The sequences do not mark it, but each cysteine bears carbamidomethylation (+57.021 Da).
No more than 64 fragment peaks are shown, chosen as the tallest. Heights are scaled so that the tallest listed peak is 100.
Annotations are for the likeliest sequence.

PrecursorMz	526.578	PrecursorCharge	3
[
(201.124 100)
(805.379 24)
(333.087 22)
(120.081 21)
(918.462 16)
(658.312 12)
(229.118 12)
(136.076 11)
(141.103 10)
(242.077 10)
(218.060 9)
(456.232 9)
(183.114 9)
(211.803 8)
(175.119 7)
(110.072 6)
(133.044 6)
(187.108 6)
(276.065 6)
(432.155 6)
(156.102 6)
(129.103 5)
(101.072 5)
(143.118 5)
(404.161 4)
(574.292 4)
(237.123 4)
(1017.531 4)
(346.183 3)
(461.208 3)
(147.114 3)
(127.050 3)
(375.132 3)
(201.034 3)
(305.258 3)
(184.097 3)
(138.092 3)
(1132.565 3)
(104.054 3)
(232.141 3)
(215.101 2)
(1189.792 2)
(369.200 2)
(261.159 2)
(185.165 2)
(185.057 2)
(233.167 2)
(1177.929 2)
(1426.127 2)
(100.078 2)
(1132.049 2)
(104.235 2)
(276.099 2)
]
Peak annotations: 104.05 is immonium M | 110.07 is immonium H | 120.08 is immonium F | 133.04 is immonium C(cam) | 175.12 is y1 | 187.11 is internal DV-CO | 201.12 is a2 | 215.10 is internal DV | 218.06 is internal GC | 229.12 is b2 | 232.14 is y2 | 233.17 is internal IF-CO | 261.16 is internal IF | 276.07 is internal CD | 333.09 is internal GCD | 369.20 is y3 | 375.13 is internal CDV | 432.16 is internal GCDV | 456.23 is y4 | 658.31 is y6 | 805.38 is y7 | 918.46 is y8 | 1017.53 is y9 | 1132.57 is y10
Rank 1: DLGCDVIFMASHGR
Probability correct: 99%
Not ruled out: -
Calculated monoisotopic mass: 1576.7126 Da | Bond coverage: 10 of 13 | Source protein: Universal stress protein (H16_A1211, Q0KCB9) | Measured neutral mass: 1576.712 Da

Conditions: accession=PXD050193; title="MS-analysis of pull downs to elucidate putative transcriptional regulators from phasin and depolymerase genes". The specimen is from Cupriavidus necator H16. The digestion used trypsin. Instrument of acquisition: Q Exactive HF. Charge deconvolution was applied to those fragments whose charge was readable.